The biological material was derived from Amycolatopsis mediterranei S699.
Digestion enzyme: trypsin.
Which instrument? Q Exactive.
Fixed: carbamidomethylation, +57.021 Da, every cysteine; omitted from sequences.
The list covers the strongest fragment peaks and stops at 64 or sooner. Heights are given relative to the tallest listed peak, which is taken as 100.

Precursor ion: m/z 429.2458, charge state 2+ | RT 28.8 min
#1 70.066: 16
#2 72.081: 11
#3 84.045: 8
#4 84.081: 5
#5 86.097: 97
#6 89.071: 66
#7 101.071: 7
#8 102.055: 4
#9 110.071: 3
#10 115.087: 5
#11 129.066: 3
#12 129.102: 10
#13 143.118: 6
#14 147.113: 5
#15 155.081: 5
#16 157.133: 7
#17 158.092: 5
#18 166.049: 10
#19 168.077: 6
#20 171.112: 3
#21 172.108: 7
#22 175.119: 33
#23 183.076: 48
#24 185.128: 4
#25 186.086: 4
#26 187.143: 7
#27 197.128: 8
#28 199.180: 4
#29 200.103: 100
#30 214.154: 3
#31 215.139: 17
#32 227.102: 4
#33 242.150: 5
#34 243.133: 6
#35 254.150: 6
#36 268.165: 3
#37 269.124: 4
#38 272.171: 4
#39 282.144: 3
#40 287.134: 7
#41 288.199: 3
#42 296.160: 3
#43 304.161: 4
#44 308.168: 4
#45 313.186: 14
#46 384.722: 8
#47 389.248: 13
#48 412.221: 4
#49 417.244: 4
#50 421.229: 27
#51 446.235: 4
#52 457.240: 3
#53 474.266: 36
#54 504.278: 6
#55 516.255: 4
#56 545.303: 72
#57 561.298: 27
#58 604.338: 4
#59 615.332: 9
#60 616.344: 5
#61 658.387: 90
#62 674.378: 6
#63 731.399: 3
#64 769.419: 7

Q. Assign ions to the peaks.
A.
84.045,imm(E-H2O)
86.097,imm(L/I)
101.071,imm(Q)
102.055,imm(E)
129.066,int AG
143.118,int GI-CO
157.133,int LA-CO
158.092,y1-NH3
171.112,int GI
172.108,a2
175.119,y1
183.076,b2-NH3
185.128,int LA
200.103,b2
214.154,int QL-CO
215.139,int IE-CO
242.150,int QL
243.133,int IE
287.134,y2-NH3
296.160,b3-NH3
304.161,y2
313.186,b3
384.722,y7-H2O++
417.244,y3
457.240,y4-NH3
474.266,y4
545.303,y5
658.387,y6
769.419,y7-NH3

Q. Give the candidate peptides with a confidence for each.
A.
#1 AQLAGIER | 99%
Probably mixed in: QGIGDTIR, charge 2, m/z 430.23; its peaks: b2 186.086, y3 389.248, y4 504.278, y5 561.298, y6 674.378, y7 731.399